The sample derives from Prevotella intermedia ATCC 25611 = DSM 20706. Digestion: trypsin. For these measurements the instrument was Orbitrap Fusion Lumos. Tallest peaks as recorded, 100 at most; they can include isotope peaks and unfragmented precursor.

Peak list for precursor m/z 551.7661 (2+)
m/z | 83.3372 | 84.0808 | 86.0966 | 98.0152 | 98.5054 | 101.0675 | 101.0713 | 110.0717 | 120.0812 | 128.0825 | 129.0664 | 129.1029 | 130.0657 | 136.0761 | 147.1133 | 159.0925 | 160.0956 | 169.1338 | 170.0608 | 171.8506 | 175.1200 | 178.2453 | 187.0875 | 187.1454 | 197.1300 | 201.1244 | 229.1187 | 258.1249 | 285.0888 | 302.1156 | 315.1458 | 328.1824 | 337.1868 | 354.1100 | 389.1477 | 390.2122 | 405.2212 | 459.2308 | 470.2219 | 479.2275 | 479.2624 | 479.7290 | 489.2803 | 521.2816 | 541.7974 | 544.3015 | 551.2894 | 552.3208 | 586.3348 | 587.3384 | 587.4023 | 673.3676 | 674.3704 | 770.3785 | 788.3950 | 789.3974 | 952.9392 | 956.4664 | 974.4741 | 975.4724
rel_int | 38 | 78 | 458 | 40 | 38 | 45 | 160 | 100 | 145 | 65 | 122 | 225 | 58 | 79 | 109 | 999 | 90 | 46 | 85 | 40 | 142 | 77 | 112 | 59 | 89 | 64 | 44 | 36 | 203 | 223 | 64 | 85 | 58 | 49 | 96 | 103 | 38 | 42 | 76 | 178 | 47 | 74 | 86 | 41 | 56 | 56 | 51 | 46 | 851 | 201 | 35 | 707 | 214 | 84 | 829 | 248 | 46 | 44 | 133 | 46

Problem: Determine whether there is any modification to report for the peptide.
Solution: Modifications to report: none.

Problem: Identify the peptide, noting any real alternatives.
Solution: GAWDSPVTNR
Conf.: confident

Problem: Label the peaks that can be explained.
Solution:
mz,ion
101.07,a2
129.07,b2
159.09,imm. W
160.10,imm. W isotope
169.13,internal PV-CO
175.12,y1
197.13,internal PV
201.12,internal VT
258.12,internal AW
302.12,internal WD
315.15,b3
328.18,y6-H2O++
337.19,y6++
389.15,internal WDS
390.21,y3
479.23,y8-NH3++
479.73,y8-NH3++ isotope
489.28,y4
586.33,y5
587.34,y5 isotope
673.37,y6
674.37,y6 isotope
770.38,y7-H2O
788.40,y7
789.40,y7 isotope
956.47,y8-H2O
974.47,y8
975.47,y8 isotope